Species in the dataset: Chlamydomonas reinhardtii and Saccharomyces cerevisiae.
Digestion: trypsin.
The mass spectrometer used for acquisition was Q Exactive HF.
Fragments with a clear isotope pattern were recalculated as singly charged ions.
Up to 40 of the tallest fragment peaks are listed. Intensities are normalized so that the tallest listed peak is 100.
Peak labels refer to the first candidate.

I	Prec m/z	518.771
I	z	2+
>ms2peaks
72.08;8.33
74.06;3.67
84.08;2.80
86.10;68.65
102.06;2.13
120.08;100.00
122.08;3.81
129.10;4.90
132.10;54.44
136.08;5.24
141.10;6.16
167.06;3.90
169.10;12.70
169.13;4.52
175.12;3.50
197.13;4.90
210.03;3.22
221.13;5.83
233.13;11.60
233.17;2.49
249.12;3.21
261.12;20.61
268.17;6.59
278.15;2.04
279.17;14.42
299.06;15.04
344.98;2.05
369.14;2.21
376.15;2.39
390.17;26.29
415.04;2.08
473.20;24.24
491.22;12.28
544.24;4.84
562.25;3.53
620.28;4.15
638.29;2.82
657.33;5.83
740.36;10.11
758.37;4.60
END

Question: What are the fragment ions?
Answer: y1+ at 132.10; y2+ at 279.17; b2+ at 169.10; b3+ at 268.17; b6+ at 657.33; b7+ at 758.37; b7-H2O+ at 740.36; a2+ at 141.10; internal PV-CO at 169.13; internal PV at 197.13; internal TF-CO at 221.13; internal PY-CO at 233.13; internal TF at 249.12; internal PY at 261.12; internal PYE at 390.17; internal PYET at 491.22; V immonium at 72.08; T immonium at 74.06; L/I immonium at 86.10; E immonium at 102.06; F immonium at 120.08; Y immonium at 136.08

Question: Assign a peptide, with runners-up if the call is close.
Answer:
* APVPYETFI, 0.98

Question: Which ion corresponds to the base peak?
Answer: For m/z 120.08, the assignment is F immonium: the immonium ion of phenylalanine.